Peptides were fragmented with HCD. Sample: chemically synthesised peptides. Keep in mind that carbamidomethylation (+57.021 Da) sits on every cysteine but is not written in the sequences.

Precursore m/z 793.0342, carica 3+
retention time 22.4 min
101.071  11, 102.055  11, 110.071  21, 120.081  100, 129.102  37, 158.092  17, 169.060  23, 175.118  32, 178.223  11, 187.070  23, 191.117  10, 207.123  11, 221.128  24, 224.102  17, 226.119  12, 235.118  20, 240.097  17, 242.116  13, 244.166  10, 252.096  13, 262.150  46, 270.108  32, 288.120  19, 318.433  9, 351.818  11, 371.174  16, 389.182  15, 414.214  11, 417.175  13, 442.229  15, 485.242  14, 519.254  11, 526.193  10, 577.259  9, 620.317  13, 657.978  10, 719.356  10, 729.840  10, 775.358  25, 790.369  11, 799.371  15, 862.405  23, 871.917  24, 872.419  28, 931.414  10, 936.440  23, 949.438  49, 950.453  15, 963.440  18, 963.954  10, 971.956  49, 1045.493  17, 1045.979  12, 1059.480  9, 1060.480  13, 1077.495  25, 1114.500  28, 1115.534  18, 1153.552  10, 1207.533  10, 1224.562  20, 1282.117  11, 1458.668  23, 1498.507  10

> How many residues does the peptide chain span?
21 amino acid residues.

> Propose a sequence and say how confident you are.
EGTFAEQRPHFQSSGAQQESR 0.99

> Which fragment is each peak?
mz,ion
101.071,imm Q
102.055,a1
110.071,imm H
120.081,imm F
158.092,y1-NH3
169.060,b2-H2O
175.118,y1
187.070,b2
207.123,int PH-CO
235.118,int PH
262.150,y2
270.108,b3-H2O
288.120,b3
417.175,b4-H2O
519.254,y4
729.840,y13²⁺
775.358,y7
799.371,y14-NH3²⁺
862.405,y8
871.917,y15²⁺
872.419,y15²⁺ M+1
931.414,y9-H2O
936.440,y16²⁺
949.438,y9
963.440,y17-NH3²⁺
971.956,y17²⁺
1045.493,y18²⁺
1059.480,y10-H2O
1060.480,y10-NH3
1077.495,y10
1115.534,y20-H2O²⁺
1153.552,b10
1207.533,y11-NH3
1224.562,y11
1458.668,y13

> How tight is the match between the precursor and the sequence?
Error -1.5 ppm vs. calculated m/z 793.0354.

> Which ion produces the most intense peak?
The peak at m/z 120.081 is imm F: the immonium ion of phenylalanine.